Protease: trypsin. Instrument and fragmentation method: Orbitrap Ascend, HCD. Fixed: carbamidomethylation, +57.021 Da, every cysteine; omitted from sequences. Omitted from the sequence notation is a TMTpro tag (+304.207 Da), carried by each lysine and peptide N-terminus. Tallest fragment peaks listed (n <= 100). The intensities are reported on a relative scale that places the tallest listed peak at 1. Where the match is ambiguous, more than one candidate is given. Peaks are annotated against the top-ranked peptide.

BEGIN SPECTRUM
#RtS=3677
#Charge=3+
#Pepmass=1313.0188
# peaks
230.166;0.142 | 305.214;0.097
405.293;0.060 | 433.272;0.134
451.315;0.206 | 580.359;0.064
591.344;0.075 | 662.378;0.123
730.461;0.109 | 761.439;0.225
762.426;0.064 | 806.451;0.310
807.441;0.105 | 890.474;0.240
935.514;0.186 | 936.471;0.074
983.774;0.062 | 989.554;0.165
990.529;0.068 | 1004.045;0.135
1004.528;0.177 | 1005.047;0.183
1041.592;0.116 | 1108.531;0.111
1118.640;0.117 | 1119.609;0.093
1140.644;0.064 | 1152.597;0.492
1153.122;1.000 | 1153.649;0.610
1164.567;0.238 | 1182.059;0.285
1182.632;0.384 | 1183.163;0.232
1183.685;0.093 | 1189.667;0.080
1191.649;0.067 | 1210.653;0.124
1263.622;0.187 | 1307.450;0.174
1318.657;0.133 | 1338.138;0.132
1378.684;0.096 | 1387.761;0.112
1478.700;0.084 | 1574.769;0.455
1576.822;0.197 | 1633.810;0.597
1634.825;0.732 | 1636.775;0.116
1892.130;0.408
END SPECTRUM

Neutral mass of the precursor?
3936.035 Da [(m/z − 1.00728) × 3].

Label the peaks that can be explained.
305.214 -> whole tag, 433.272 -> b1, 451.315 -> y1, 580.359 -> y2, 591.344 -> b3, 662.378 -> b4, 761.439 -> b5, 806.451 -> y4, 890.474 -> b6, 935.514 -> y5, 989.554 -> b7, 1004.045 -> y13++, 1164.567 -> y8, 1263.622 -> y9, 1318.657 -> b10, 1378.684 -> y10, 1574.769 -> y12, 1633.810 -> b13, 1634.825 -> b13 iso1

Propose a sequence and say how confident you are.
QGTAVEVEAESLDPTVKPVDVGGDEPEEK (99%)

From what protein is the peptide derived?
Nuclear autoantigenic sperm protein (NASP, P49321, Homo sapiens), residues 289 to 317.

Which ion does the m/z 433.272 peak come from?
What appears at m/z 433.272 is b1, namely the first residue (Q), charge 1+.